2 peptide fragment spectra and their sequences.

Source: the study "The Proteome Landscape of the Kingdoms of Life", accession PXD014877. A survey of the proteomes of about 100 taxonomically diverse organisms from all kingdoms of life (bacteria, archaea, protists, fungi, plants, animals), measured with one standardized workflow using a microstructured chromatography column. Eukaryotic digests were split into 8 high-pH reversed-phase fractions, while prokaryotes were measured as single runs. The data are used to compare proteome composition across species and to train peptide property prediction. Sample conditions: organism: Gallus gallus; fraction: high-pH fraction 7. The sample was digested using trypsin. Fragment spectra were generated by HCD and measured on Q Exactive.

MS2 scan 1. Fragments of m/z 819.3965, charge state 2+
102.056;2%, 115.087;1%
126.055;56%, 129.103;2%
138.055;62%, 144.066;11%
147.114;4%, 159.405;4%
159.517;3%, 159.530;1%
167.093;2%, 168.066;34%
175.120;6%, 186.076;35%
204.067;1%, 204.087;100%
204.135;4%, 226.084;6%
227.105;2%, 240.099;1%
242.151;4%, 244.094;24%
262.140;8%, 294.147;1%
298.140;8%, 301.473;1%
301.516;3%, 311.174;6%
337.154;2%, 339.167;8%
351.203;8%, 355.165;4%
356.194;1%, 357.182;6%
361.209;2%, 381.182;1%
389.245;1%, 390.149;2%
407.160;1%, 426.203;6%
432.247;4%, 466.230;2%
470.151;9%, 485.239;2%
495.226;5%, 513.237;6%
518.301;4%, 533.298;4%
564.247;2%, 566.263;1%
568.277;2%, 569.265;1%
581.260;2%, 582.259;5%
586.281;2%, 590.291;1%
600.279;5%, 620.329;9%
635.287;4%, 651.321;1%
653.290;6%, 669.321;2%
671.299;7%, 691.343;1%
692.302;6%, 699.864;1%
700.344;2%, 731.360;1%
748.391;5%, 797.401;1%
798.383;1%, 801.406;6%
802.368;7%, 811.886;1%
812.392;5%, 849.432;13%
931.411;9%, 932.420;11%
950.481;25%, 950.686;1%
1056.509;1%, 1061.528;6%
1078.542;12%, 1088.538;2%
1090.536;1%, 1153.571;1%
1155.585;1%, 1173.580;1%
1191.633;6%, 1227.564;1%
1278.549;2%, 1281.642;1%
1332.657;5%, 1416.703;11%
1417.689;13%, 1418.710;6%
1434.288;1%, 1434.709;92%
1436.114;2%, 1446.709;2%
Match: ENIQTTQSTAVDK plus O-linked sugar of composition HexNAc1 (+203.079 Da), site not determined
Conf.: 0.90
Fragment annotation: a1 102.056, y1-H2O 129.103, oxonium HexNAc fragment 138.055, oxonium HexNAc fragment 144.066, y1 147.114, oxonium HexNAc-2H2O 168.066, oxonium HexNAc-H2O 186.076, oxonium HexNAc 204.087, b2-H2O 226.084, internal IQ 242.151, b2 244.094, y2 262.140, b3-H2O 339.167, internal NIQ 356.194, b3 357.182, y3 361.209, y4 432.247, b4 485.239, y5 533.298, b5-H2O 568.277, b5-NH3 569.265, b5 586.281, y6 620.329, b6-H2O 669.321, y7-NH3 731.360, y7 748.391, y8 849.432, y9 950.481, b10-H2O 1056.509, y10-NH3 1061.528, y10 1078.542, b11-H2O 1155.585, b11 1173.580, y11 1191.633, Y0 1434.709

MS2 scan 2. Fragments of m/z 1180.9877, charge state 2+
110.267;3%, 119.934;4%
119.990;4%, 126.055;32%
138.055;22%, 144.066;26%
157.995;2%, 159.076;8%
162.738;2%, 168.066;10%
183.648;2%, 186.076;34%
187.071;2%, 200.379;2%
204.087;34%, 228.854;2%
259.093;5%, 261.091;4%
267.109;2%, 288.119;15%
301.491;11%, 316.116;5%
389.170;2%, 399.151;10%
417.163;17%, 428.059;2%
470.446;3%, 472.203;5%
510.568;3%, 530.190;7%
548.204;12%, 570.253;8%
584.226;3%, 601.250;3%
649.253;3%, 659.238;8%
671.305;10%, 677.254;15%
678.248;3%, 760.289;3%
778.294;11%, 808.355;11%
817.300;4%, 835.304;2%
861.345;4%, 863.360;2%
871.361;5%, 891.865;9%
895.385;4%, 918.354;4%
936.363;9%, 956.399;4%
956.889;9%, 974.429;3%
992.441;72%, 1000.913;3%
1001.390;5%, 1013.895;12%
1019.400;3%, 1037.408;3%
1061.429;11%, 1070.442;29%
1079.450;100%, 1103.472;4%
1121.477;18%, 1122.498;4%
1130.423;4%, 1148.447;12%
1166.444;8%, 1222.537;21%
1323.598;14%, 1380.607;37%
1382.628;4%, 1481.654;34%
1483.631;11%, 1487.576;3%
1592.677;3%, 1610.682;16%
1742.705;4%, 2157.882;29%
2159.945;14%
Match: TGEEMETGTTEPSHTGHEDL and O-linked sugar of composition HexNAc1 (+203.079 Da), position not fixed by the fragments
Conf.: 0.90
Fragment annotation: oxonium HexNAc fragment 138.055, oxonium HexNAc fragment 144.066, b2 159.076, oxonium HexNAc-2H2O 168.066, oxonium HexNAc-H2O 186.076, internal GE 187.071, oxonium HexNAc 204.087, internal EE 259.093, internal EM 261.091, internal HE 267.109, b3 288.119, internal GEE 316.116, a4 389.170, b4-H2O 399.151, b4 417.163, b5-H2O 530.190, b5 548.204, y5 570.253, a6 649.253, b6-H2O 659.238, y6 671.305, b6 677.254, b7-H2O 760.289, b7 778.294, y7 808.355, b8-H2O 817.300, b8 835.304, y16++ 871.361, b17++ 891.865, y8 895.385, b9-H2O 918.354, b9 936.363, b18++ 956.399, y9-H2O 974.429, y9 992.441, b19++ 1013.895, b10-H2O 1019.400, b10 1037.408, Y0++ 1079.450, y10-H2O 1103.472, y10 1121.477, b11-H2O 1148.447, b11 1166.444, y11 1222.537, y12 1323.598, y13 1380.607, y14 1481.654, b14 1487.576, y15-H2O 1592.677, y15 1610.682, Y0 2157.882